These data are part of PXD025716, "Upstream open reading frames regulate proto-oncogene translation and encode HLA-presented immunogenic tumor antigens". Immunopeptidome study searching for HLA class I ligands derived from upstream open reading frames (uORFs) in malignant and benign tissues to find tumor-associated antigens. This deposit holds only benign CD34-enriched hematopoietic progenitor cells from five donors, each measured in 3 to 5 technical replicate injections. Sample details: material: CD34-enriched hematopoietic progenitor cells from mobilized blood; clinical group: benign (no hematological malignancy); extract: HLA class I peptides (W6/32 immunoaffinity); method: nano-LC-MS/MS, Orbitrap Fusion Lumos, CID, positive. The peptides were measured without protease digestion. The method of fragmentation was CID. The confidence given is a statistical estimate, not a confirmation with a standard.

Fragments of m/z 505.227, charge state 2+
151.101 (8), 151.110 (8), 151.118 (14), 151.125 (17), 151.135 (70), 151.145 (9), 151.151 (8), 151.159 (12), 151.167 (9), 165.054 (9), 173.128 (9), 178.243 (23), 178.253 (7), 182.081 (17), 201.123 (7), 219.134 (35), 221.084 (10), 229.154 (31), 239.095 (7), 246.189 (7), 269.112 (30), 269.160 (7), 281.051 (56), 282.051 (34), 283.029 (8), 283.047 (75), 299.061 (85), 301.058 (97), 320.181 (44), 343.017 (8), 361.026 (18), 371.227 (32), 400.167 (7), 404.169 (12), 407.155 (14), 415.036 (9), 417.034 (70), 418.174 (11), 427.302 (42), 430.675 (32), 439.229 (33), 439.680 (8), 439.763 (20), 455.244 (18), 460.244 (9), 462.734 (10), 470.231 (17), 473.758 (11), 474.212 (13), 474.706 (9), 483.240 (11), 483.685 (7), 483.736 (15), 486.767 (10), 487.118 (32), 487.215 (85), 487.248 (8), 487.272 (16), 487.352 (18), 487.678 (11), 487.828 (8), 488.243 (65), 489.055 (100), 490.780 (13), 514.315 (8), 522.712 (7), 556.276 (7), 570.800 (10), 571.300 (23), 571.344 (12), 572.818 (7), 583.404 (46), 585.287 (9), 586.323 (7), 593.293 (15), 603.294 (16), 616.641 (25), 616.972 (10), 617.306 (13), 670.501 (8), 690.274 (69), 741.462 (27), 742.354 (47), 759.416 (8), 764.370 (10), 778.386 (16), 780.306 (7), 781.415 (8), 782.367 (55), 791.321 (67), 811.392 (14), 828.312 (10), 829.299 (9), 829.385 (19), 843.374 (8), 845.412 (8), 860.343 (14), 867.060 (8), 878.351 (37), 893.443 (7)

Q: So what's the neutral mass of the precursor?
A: The expression (m/z − 1.00728) × 2 evaluates to 1008.439 Da.

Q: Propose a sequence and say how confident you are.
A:
- YQDPDATSL - secure

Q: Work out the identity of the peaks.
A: 219.134: y2; 320.181: y3; 603.294: y6; 407.155: b3; 690.274: b6; 791.321: b7; 878.351: b8; 201.123: y2-H2O; 585.287: y6-H2O; 860.343: b8-H2O

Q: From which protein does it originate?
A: Chromodomain-helicase-DNA-binding protein 1-like (CHD1L, Q86WJ1), residues 709 to 717.